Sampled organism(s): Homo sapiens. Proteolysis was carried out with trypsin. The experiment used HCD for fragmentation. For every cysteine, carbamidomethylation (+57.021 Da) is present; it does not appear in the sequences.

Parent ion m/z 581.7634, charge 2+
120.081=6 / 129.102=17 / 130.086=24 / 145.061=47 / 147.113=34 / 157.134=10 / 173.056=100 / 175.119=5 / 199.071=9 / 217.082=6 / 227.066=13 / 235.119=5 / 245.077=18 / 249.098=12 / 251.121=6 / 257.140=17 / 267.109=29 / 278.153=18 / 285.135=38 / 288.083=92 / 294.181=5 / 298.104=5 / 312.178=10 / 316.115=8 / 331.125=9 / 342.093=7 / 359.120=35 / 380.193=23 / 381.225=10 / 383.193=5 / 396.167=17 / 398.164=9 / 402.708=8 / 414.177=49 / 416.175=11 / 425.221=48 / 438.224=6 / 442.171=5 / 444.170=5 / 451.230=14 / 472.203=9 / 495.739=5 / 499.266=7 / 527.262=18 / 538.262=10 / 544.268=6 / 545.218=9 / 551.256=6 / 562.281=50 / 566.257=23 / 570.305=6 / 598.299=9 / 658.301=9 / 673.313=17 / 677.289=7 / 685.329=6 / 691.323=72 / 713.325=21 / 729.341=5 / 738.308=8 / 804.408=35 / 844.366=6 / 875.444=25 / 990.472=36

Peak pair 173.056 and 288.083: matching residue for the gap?
Subtraction gives 115.027, which matches the residue mass of aspartate (D) (115.027).

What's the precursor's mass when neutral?
Neutral mass = 2 × (m/z − 1.00728) = 1161.512 Da.

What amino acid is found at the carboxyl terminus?
Lysine (K).

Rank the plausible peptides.
[Carbamyl]-EDAIEHFMK
Conf.: 0.99

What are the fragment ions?
  120.081 Imm-F
  129.102 y1-H2O+
  130.086 y1-NH3+
  145.061 a1+
  147.113 y1+
  173.056 b1+
  249.098 int. EH-H2O
  257.140 int. HF-CO
  267.109 int. EH
  278.153 y2+
  285.135 int. HF
  288.083 b2+
  331.125 a3+
  359.120 b3+
  380.193 int. IEH
  396.167 int. EHF-H2O
  402.708 y6++
  414.177 int. EHF
  416.175 int. HFM
  425.221 y3+
  438.224 y7++
  451.230 int. AIEH
  472.203 b4+
  495.739 y8++
  527.262 int. IEHF
  544.268 y4-H2O+
  545.218 int. EHFM
  562.281 y4+
  673.313 y5-H2O+
  691.323 y5+
  738.308 b6+
  804.408 y6+
  875.444 y7+
  990.472 y8+

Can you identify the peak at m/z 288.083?
m/z 288.083 corresponds to b2+, i.e. the first 2 residues (ED), charge 1+.